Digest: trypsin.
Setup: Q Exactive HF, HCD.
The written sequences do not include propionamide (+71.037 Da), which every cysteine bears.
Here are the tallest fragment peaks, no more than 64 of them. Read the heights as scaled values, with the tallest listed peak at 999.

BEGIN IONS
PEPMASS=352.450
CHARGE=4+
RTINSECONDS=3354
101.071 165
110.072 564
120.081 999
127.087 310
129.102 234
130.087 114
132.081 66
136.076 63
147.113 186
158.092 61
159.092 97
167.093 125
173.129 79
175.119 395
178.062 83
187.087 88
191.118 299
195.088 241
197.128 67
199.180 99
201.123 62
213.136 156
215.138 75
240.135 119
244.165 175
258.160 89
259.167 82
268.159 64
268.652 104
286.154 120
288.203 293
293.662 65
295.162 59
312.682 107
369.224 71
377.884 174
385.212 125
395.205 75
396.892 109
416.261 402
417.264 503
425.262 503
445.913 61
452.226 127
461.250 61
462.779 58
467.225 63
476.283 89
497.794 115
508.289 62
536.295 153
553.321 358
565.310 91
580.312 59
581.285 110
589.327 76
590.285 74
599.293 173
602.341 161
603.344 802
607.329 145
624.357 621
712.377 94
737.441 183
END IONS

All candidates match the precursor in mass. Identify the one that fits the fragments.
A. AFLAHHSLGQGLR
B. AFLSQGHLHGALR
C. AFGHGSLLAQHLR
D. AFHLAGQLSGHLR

C fits best. Tally of matched b and y ions: 4 for A, 6 for B, 13 for C and 6 for D.

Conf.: 99%
Marked peaks:
101.071 → Imm-Q
110.072 → Imm-H
120.081 → Imm-F
158.092 → y(1)-NH3+
167.093 → int(GH-CO)
173.129 → int(SL-CO)
175.119 → y(1)+
191.118 → a(2)+
195.088 → int(GH)
201.123 → int(SL)
213.136 → y(3)++
268.652 → y(4)-NH3++
288.203 → y(2)+
312.682 → y(5)++
369.224 → y(6)++
377.884 → y(10)+++
395.205 → int(HGSL)
396.892 → y(11)+++
425.262 → y(3)+
445.913 → y(12)+++
497.794 → y(9)++
536.295 → y(4)-NH3+
553.321 → y(4)+
607.329 → y(5)-NH3+
624.357 → y(5)+
737.441 → y(6)+